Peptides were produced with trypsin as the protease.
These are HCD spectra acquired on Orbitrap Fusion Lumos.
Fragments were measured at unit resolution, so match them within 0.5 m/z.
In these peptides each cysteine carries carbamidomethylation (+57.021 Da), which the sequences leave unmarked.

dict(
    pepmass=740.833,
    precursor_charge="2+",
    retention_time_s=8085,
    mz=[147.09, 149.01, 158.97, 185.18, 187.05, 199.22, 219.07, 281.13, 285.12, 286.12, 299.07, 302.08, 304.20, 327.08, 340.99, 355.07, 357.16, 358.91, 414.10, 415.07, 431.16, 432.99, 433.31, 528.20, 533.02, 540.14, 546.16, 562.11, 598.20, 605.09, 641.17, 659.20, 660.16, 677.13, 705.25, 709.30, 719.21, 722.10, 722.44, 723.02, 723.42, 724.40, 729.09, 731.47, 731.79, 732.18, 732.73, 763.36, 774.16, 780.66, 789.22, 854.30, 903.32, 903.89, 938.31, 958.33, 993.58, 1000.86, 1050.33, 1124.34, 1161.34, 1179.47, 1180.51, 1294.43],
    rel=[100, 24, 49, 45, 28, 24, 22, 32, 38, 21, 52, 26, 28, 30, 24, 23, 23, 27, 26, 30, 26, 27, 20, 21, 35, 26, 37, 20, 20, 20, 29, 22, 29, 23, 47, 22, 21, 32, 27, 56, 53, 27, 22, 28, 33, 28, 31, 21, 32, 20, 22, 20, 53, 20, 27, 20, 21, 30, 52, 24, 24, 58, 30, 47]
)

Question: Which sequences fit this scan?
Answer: WDEFEDLLEER, 99%

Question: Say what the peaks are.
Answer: y9 1179.47, y7 903.32, y8 1050.33, y10 1294.43, y4 546.16, p-H2O++ 731.79, y6 774.16, y3-H2O 415.07, y9 iso1 1180.51, y3 432.99, b2 302.08, b3 431.16, y5 659.20, y4-H2O 528.20

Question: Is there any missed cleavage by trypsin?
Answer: Zero missed sites.